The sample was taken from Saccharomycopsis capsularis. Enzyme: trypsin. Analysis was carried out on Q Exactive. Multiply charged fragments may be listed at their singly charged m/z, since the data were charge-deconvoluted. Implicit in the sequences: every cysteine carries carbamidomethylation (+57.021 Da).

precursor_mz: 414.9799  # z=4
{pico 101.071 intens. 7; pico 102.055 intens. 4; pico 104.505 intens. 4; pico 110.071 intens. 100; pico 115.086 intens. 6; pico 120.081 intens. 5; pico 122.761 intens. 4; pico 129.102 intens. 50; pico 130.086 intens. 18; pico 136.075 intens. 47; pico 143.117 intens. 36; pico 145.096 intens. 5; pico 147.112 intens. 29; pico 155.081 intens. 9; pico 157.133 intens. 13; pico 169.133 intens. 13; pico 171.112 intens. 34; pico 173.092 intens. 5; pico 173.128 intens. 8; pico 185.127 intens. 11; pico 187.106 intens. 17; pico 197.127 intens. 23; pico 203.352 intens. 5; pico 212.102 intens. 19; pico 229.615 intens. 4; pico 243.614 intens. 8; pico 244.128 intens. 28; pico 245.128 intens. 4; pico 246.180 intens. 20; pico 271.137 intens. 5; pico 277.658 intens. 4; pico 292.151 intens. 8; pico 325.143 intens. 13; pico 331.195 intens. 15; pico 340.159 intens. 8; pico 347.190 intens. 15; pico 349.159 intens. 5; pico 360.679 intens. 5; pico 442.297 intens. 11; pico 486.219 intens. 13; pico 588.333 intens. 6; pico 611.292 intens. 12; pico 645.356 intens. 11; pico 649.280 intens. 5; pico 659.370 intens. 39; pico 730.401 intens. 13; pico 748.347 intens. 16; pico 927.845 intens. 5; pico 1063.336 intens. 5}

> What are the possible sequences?
HPGGHYVPNQKPVVK
Chance of being right: 0.99

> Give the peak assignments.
{"immonium Q": 101.071, "immonium H": 110.071, "y1-H2O": 129.102, "y1-NH3": 130.086, "immonium Y": 136.075, "y1": 147.112, "y3^2": 173.128, "internal PGG": 212.102, "b5^2": 243.614, "y2": 246.180, "b6^2": 325.143, "internal PNQ": 340.159, "b4": 349.159, "y4": 442.297, "b5": 486.219, "internal PGGHYV": 611.292, "b6": 649.280, "b7": 748.347}

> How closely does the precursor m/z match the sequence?
A theoretical m/z of 414.9797 puts the error at +0.5 ppm.